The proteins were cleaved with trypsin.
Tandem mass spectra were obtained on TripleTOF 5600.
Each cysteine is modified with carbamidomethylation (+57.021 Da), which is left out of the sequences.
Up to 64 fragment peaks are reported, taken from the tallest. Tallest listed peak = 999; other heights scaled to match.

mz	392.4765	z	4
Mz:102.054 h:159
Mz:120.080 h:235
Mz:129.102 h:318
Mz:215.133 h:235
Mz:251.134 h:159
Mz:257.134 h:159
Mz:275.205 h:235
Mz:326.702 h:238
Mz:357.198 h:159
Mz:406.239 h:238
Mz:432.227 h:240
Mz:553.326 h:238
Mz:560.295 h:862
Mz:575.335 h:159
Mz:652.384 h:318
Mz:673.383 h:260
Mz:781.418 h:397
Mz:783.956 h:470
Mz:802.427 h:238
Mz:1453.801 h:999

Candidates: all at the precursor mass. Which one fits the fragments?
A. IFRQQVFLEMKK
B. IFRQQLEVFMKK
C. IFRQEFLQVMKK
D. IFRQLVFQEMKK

Chosen: B (IFRQQLEVFMKK). Totals of matched b and y ions: 3 for A, 7 for B, 2 for C and 2 for D.

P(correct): 0.99
What each peak is: 1453.801 is y11 | 560.295 is internal FRQQ | 781.418 is y6 | 129.102 is y1-H2O | 652.384 is y5 | 673.383 is b5 | 326.702 is y5++ | 553.326 is y4 | 120.080 is immonium F | 275.205 is y2 | 102.054 is immonium E